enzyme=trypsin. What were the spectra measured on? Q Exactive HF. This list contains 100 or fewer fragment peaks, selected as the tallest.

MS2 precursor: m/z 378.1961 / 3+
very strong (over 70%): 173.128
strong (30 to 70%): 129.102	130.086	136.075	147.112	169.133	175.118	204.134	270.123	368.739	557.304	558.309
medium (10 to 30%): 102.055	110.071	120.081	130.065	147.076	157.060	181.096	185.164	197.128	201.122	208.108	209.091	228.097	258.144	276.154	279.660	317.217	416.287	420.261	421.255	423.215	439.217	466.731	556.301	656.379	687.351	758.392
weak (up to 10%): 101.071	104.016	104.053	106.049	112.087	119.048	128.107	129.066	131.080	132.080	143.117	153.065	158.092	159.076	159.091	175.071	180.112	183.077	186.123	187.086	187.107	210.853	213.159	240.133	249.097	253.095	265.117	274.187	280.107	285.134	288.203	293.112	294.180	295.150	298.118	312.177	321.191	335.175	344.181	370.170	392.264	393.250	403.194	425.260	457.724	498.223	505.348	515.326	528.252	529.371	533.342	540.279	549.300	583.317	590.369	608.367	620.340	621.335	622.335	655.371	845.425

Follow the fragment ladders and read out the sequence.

Neutral precursor mass: 1131.566 Da, from m/z 378.1961 at charge 3+.

For the y series, read from the C-terminus and start from water plus a proton (19.018):
y1 175.118: +156.100 = R
y2 274.187: +99.069 = V
y3 421.255: +147.068 = F
y4 558.309: +137.054 = H
y5 687.351: +129.042 = E
y6 758.392: +71.041 = A
y7 845.425: +87.033 = S
The last y ion falls 287.15 short of MH+, which corresponds to a gap, perhaps M + R

Reading, N- to C-terminus: {287.15}SAEHFVR (unresolved stretches are given as masses).

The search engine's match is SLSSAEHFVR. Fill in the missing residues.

Gap 287.15 -> SLS (287.148)
Peptide mass: 1131.567 Da (calculated).

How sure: firm, 99%
Interpreted peaks:
* 173.13 = a2+
* 558.31 = y4+
* 175.12 = y1+
* 120.08 = F immonium
* 421.26 = y3+
* 110.07 = H immonium
* 279.66 = y4++
* 201.12 = b2+
* 423.22 = y7++
* 687.35 = y5+
* 758.39 = y6+
* 466.73 = y8++
* 102.06 = E immonium
* 274.19 = y2+
* 158.09 = y1-NH3+
* 335.18 = y5-H2O++
* 457.72 = y8-H2O++
* 845.43 = y7+
* 112.09 = R-NH3 immonium
* 344.18 = y5++